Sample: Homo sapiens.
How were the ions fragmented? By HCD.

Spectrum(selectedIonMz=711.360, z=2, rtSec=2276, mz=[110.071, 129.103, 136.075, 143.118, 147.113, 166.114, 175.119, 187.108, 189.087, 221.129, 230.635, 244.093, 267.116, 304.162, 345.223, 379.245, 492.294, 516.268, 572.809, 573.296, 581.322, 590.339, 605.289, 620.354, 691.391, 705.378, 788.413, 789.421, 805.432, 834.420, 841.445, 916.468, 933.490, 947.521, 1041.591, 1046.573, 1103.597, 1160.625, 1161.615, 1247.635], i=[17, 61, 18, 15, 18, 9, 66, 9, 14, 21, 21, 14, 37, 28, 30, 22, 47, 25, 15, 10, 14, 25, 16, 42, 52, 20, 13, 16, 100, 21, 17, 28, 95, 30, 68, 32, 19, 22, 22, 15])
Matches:
- SSSGGLQNAQFGIR (confidence 99%)
Modified residues: none; Monoisotopic mass: 1420.7059 Da; Intensity explained: 49%; Bond coverage: 11 of 13; Source protein: N-acetylglucosamine-1-phosphodiester alpha-N-acetylglucosaminidase (NAGPA, Q9UK23); Organism: Homo sapiens
Explained peaks: 805.432 is y7 | 933.490 is y8 | 175.119 is y1 | 691.391 is y6 | 492.294 is y4 | 620.354 is y5 | 1046.573 is y9 | 345.223 is y3 | 916.468 is y8-NH3 | 1160.625 is y11 | 1103.597 is y10 | 1247.635 is y12 | 244.093 is b3-H2O | 788.413 is y7-NH3